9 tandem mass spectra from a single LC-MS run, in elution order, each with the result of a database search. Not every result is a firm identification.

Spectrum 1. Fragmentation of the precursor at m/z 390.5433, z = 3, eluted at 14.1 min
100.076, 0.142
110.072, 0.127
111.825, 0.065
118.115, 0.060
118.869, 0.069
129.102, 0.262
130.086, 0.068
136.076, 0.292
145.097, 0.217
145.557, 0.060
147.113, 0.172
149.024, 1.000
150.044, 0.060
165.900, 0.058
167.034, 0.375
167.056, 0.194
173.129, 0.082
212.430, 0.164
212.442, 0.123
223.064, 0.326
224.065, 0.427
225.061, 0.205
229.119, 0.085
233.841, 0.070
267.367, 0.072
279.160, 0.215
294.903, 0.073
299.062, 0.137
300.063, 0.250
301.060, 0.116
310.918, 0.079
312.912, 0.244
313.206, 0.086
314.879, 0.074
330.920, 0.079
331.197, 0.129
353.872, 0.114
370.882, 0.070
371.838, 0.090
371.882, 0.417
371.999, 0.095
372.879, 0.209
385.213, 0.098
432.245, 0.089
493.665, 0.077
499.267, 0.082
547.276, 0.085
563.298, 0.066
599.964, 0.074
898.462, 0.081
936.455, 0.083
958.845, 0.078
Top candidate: none found

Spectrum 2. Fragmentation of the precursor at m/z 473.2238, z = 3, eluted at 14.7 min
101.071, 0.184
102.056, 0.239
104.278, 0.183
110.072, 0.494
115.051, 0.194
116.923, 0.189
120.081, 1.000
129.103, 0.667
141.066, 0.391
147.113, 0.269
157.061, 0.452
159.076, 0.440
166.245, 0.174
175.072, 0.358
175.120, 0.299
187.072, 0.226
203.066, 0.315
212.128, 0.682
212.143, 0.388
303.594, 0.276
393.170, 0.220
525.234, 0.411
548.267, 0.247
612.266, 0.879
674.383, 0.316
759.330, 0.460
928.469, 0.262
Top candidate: none found

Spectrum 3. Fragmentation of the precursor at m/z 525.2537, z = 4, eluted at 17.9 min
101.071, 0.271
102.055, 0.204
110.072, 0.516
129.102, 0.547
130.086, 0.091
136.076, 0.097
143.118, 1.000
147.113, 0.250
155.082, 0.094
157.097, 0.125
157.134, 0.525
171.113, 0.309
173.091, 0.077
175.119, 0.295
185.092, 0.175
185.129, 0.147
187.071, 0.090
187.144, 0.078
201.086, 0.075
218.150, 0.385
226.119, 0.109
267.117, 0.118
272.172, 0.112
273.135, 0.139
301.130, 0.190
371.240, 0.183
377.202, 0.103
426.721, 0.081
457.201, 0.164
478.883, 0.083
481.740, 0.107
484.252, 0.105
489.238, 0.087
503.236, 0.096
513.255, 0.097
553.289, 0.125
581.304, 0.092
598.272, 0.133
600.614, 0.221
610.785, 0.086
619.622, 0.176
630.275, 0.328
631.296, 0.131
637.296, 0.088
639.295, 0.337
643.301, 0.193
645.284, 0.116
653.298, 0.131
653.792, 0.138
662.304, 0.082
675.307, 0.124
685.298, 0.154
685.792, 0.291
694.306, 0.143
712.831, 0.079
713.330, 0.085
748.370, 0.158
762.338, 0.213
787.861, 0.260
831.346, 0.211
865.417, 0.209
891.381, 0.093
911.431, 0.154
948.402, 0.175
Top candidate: no reliable match

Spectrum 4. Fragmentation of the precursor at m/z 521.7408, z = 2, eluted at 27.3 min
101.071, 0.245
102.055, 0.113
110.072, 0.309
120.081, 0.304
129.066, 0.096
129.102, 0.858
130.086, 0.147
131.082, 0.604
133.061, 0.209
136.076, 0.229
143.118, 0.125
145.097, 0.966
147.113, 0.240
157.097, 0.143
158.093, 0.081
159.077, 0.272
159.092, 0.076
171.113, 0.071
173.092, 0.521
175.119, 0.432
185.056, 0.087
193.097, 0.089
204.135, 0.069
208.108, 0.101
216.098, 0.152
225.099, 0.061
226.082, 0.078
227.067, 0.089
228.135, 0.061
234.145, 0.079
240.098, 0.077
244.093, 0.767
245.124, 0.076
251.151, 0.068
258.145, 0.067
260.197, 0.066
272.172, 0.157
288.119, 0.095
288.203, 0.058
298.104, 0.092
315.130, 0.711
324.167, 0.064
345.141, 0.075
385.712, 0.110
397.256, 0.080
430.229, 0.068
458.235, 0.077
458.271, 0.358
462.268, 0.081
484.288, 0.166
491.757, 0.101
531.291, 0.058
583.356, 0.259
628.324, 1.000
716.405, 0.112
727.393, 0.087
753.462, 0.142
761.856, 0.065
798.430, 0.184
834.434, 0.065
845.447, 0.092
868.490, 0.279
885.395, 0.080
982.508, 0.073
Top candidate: no peptide assigned
Several fragments fit a peptide of similar m/z: TADGIVSHLK, 2+, precursor 520.79. Ions: y1 147.113, b2 173.092, y2 260.197, b3 288.119, b4 345.141, y3 397.256, y4 484.288, y5 583.356, y7 753.462, y8 868.490

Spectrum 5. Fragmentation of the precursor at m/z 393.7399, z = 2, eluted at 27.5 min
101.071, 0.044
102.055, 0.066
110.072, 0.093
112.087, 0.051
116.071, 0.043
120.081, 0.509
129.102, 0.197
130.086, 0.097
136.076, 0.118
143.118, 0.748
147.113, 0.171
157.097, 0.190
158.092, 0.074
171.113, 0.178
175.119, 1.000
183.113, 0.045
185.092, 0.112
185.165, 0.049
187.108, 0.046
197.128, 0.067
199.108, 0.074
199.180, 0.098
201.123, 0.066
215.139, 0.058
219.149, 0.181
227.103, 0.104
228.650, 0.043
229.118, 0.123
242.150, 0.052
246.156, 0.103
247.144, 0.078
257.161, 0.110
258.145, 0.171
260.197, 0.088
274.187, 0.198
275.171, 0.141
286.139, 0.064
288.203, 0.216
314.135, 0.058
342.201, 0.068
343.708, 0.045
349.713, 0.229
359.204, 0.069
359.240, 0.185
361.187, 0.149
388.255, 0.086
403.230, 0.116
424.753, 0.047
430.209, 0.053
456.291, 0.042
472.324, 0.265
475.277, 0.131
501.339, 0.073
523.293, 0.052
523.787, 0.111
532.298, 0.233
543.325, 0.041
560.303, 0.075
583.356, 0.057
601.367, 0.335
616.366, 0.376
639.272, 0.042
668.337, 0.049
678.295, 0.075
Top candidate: AVDLIQK [80%]; else anything else [20%]
Fragment assignments:
- a2, 143.118
- y5, 616.366
- y1-H2O, 129.102
- b2, 171.113
- a3, 258.145
- y1, 147.113
- y2, 275.171
- y2-H2O, 257.161
- y1-NH3, 130.086
- y3, 388.255
- y4, 501.339
- int DLI, 342.201
- b3, 286.139
- imm. Q, 101.071

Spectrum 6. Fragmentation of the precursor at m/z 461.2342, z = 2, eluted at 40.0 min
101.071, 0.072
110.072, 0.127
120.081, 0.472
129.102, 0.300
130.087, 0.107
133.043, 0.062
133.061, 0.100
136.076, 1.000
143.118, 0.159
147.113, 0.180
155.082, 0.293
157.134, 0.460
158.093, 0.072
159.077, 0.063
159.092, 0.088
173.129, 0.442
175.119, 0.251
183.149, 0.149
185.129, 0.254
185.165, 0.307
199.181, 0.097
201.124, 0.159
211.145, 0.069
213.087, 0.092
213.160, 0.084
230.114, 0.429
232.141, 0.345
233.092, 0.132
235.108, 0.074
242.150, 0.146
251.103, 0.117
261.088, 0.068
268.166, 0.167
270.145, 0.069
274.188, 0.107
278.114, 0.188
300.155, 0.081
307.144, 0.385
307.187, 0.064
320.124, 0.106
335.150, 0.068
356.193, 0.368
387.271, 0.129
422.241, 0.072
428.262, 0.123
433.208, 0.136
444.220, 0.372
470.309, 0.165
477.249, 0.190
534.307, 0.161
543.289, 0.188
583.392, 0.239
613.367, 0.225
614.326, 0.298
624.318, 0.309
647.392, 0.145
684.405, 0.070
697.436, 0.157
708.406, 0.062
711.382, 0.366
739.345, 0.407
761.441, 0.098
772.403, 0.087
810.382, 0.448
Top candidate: not identified

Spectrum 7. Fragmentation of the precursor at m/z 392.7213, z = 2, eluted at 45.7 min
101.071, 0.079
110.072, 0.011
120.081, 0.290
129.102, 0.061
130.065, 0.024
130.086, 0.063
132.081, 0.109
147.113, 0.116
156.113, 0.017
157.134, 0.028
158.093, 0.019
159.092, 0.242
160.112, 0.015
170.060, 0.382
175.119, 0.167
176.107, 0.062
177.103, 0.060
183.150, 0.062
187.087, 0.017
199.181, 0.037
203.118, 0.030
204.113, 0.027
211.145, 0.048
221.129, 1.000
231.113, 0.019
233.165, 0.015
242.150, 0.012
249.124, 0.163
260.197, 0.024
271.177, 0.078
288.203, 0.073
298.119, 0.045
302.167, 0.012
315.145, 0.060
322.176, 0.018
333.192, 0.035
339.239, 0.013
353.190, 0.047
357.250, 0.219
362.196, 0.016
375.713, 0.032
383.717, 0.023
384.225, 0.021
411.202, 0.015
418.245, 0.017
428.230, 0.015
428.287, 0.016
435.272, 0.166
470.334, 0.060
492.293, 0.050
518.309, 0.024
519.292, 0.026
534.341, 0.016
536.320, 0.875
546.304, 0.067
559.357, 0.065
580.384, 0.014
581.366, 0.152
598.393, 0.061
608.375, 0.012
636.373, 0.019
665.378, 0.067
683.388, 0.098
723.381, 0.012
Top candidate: unidentified

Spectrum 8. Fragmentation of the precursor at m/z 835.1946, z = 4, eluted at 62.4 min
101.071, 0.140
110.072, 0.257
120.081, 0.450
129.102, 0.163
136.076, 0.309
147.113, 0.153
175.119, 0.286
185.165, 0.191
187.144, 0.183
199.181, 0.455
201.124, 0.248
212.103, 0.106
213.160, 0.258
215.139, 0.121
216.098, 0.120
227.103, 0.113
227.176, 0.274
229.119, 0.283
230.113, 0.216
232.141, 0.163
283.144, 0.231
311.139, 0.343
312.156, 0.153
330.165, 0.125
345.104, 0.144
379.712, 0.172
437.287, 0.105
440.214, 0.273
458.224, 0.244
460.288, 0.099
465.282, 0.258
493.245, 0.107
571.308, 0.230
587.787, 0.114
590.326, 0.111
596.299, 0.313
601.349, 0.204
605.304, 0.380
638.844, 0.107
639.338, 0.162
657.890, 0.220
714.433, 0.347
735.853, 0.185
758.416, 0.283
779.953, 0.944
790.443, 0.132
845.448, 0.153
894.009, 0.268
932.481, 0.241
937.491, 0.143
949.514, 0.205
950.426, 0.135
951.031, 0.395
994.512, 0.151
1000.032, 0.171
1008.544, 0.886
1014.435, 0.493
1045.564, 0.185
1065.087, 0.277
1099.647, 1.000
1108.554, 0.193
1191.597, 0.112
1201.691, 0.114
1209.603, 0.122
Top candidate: no reliable match

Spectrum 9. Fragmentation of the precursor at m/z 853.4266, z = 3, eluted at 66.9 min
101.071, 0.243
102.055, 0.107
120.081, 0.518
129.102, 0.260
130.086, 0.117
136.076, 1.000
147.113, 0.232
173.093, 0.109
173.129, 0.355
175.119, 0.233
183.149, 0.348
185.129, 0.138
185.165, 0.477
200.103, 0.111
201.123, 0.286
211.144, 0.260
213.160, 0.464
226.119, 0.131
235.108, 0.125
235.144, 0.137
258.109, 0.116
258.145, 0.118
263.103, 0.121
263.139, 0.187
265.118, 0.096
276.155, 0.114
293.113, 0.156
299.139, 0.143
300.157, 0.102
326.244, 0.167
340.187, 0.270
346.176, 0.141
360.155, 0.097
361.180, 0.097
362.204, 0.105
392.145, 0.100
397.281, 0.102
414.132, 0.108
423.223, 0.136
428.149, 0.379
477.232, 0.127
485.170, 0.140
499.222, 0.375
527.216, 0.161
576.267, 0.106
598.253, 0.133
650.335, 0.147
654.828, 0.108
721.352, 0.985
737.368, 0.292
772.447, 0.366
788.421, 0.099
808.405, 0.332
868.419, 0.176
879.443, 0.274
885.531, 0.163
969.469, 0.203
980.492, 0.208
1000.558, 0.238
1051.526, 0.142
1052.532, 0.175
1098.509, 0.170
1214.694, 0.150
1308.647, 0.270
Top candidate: unknown

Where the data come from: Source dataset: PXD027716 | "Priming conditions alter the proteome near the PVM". Taxon: Mus musculus. Sample conditions: strain: T. gondii ME49 expressing GFP and luciferase; material: bone marrow-derived dendritic cells; treatment: Toxoplasma gondii infection; time: 2 h post-infection. The digest was prepared with trypsin. Measured on Q Exactive HF (HCD).